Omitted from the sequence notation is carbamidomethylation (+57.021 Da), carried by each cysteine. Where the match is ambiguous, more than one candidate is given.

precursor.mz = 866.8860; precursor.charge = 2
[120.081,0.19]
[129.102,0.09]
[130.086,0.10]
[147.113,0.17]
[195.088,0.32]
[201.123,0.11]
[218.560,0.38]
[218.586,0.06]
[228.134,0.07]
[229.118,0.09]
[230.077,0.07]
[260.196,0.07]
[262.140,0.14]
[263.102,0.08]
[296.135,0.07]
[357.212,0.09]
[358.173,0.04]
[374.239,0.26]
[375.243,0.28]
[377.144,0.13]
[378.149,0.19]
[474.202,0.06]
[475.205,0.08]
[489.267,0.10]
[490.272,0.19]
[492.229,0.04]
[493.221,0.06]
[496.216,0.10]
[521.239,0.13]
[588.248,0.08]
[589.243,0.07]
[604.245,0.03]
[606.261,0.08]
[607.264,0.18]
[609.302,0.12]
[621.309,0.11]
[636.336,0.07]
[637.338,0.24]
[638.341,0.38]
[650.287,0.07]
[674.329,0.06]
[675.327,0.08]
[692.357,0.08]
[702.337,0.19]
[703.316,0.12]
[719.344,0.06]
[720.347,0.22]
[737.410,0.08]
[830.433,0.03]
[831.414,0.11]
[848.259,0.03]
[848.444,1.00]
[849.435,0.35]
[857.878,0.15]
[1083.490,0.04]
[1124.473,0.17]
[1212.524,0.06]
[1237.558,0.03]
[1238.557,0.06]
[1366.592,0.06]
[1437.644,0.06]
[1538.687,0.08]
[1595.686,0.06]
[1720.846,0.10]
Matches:
1. HGTAEISCNLECVDK | confident
Mods: only the fixed ones; Formula: C69H113N21O27S2; Cleavages seen: 9 of 14; Protein's organism: Drosophila melanogaster; Stretches of unproven order: H1-G2, S7-L10, C12-V13
Peak assignments:
[120.081,0.19] unknown
[129.102,0.09] y1-H2O
[130.086,0.10] y1-NH3
[147.113,0.17] y1
[195.088,0.32] b2
[201.123,0.11] unknown
[218.560,0.38] unknown
[218.586,0.06] unknown
[228.134,0.07] unknown
[229.118,0.09] unknown
[230.077,0.07] unknown
[260.196,0.07] unknown
[262.140,0.14] y2
[263.102,0.08] unknown
[296.135,0.07] b3
[357.212,0.09] unknown
[358.173,0.04] unknown
[374.239,0.26] unknown
[375.243,0.28] unknown
[377.144,0.13] unknown
[378.149,0.19] unknown
[474.202,0.06] unknown
[475.205,0.08] unknown
[489.267,0.10] unknown
[490.272,0.19] unknown
[492.229,0.04] unknown
[493.221,0.06] unknown
[496.216,0.10] b5
[521.239,0.13] y4
[588.248,0.08] unknown
[589.243,0.07] unknown
[604.245,0.03] unknown
[606.261,0.08] unknown
[607.264,0.18] unknown
[609.302,0.12] b6
[621.309,0.11] unknown
[636.336,0.07] unknown
[637.338,0.24] unknown
[638.341,0.38] unknown
[650.287,0.07] y5
[674.329,0.06] unknown
[675.327,0.08] unknown
[692.357,0.08] unknown
[702.337,0.19] unknown
[703.316,0.12] unknown
[719.344,0.06] unknown
[720.347,0.22] unknown
[737.410,0.08] unknown
[830.433,0.03] unknown
[831.414,0.11] unknown
[848.259,0.03] unknown
[848.444,1.00] unknown
[849.435,0.35] unknown
[857.878,0.15] precursor-H2O^2
[1083.490,0.04] b10
[1124.473,0.17] y9
[1212.524,0.06] b11
[1237.558,0.03] y10
[1238.557,0.06] unknown
[1366.592,0.06] y11
[1437.644,0.06] y12
[1538.687,0.08] y13
[1595.686,0.06] unknown
[1720.846,0.10] unknown

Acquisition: Sample: Drosophila melanogaster. Recorded for this sample: material: flight muscle. The peptides result from digestion with trypsin. The measurements used Q Exactive HF as the mass spectrometer and HCD for fragmentation.